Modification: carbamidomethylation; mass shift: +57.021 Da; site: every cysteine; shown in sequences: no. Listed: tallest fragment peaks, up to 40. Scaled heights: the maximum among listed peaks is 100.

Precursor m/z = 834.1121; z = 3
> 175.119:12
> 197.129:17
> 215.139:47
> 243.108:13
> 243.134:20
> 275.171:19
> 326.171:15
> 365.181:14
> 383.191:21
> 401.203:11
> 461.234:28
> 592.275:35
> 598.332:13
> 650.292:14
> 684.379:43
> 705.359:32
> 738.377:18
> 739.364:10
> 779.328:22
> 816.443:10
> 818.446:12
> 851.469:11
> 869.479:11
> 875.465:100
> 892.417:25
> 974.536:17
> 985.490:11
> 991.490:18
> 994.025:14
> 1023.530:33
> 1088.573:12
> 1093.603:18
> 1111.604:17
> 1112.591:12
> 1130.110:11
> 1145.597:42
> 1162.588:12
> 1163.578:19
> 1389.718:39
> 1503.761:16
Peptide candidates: {"ELTGLGNALKNPFGNVGLLMGEAGK": 0.99}
Modified residues: none | Share of listed intensity explained: 67% | Bond coverage: 15 of 24 | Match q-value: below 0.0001 | Measured neutral mass: 2499.314 Da
Fragment matches: {"y3": 275.171, "y5": 461.234, "y6": 592.275, "y7": 705.359, "y8": 818.446, "y9": 875.465, "y10": 974.536, "y11": 1088.573, "y12": 1145.597, "y14": 1389.718, "y15": 1503.761, "y20++": 994.025, "b2": 243.134, "b4": 401.203, "b9": 869.479, "b11": 1111.604, "b3-H2O": 326.171, "b4-H2O": 383.191, "b8-H2O": 738.377, "b8-NH3": 739.364, "b9-H2O": 851.469, "b11-H2O": 1093.603, "a2": 215.139, "internal GNA": 243.108}

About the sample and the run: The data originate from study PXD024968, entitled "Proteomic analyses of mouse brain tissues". Species: Mus musculus. Protease: trypsin. Peptides were fragmented with HCD and the spectra were recorded on Q Exactive HF.